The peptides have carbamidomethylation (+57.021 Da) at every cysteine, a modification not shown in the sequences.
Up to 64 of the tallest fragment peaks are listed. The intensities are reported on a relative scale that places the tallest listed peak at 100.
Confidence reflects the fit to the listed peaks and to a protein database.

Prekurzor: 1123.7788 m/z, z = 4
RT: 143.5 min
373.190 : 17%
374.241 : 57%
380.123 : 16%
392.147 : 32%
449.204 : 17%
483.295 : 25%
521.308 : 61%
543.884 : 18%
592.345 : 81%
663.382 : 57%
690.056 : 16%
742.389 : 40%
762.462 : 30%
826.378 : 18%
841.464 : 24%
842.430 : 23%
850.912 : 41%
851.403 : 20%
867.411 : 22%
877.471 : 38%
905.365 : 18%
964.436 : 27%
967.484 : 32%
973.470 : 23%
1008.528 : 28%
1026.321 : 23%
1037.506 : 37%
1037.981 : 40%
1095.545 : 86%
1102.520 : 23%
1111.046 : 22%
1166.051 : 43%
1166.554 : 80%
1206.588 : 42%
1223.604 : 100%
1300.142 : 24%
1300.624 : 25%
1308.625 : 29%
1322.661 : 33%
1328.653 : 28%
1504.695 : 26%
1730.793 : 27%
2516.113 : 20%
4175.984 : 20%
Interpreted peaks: 374.241 y3; 521.308 y4; 592.345 y5; 663.382 y6; 762.462 y7; 877.471 y8; 1008.528 y9; 1095.545 y10; 1223.604 y11; 1322.661 y12; 1504.695 y26^2; 483.295 b4; 742.389 b6; 841.464 b7; 1328.653 b11; 850.912 b15^2; 1037.506 b18^2; 1166.051 b20^2; 1308.625 b23^2; 1206.588 y11-NH3; 1300.142 b23-NH3^2; 392.147 int(FED); 449.204 int(TAFE); 1166.554 b20^2 isotope
Leading candidate: LQIQCVVEDDKVGTDMLEEQITAFEDYVQSMDVAAFNKI
Conf.: very strong, 99%
Runners-up: -
Mods: only the fixed ones
Formula: C195H307N47O68S3
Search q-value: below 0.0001
Residues whose order the peaks leave open: L1-Q4, C5-V6, E8-K11, V12-G13, T14-D15, M16-E18, E19-Q20, I21-A23, F24-Y27, N37-I39

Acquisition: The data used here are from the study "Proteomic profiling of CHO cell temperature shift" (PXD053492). Sampled organism(s): Cricetulus griseus. Experimental condition: strain: CHO-K1 (monoclonal antibody producing); material: cells; medium: SFM-II; treatment: 37 °C (no shift). The proteins underwent trypsin digestion. Precursors were fragmented using HCD; instrument: Orbitrap Eclipse.